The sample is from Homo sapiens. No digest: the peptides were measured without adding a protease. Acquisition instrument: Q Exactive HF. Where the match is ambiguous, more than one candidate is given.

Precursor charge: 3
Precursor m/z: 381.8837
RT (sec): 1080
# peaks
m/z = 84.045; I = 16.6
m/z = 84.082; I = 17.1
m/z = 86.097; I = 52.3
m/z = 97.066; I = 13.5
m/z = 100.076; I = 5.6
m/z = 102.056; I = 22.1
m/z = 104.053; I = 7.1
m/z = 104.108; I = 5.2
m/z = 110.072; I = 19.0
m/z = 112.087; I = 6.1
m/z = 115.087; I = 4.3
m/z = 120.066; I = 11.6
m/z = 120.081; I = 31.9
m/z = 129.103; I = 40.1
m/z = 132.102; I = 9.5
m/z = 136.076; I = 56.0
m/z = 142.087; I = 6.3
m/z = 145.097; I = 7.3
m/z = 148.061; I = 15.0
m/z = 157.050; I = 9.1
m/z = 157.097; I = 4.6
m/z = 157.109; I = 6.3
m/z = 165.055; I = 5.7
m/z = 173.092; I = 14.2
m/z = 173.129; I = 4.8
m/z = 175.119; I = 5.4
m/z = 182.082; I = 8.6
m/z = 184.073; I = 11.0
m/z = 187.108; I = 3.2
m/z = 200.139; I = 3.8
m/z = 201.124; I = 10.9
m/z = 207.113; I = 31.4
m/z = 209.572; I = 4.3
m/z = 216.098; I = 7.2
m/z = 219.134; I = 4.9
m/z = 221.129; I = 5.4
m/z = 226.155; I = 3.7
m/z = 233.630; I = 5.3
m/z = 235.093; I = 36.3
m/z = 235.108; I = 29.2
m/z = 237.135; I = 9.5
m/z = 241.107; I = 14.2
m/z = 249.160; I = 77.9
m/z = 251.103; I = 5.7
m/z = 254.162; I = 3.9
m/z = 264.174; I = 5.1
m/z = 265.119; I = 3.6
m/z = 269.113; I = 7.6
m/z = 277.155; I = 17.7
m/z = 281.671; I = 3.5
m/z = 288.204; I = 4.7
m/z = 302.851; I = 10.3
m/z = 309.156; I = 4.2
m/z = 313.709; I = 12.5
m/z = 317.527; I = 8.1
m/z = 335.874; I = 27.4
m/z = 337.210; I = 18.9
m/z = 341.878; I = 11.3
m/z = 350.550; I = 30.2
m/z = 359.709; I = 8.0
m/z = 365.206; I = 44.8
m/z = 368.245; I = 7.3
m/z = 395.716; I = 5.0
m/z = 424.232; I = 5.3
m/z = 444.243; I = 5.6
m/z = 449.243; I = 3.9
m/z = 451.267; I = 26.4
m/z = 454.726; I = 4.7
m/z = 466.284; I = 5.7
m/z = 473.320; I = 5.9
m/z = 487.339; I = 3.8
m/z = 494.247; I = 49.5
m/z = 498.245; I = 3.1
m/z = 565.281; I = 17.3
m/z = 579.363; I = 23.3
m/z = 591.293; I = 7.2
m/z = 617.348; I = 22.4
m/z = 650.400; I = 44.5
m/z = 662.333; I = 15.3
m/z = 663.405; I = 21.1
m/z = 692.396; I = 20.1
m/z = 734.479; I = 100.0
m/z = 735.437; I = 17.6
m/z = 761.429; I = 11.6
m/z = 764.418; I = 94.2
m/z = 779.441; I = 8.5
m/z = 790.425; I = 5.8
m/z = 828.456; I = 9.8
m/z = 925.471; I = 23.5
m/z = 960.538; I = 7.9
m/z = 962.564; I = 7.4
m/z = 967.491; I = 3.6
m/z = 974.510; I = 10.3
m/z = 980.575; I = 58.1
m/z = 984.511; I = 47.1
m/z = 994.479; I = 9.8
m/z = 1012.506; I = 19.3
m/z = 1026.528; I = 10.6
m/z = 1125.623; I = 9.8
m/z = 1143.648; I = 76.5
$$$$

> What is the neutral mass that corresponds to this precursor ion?
Mass (neutral) 1142.629 Da, computed as (m/z − 1.00728) × 3.

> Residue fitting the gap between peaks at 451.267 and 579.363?
Gap 128.096: lysine (K), residue mass 128.095.

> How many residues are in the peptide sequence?
9 amino acid residues.

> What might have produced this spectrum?
1) RAHEAKIRY [0.99]

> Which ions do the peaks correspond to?
1143.65 parent; 136.08 imm Y; 86.10 imm L/I; 494.25 b4; 365.21 b3; 650.40 y5; 451.27 y3; 579.36 y4; 102.06 imm E; 110.07 imm H; 337.21 a3; 565.28 b5; 84.08 imm K-17; 84.05 imm E-18; 761.43 y6-18; 182.08 y1; 779.44 y6; 962.56 b8; 112.09 imm R-17; 281.67 y4-17^2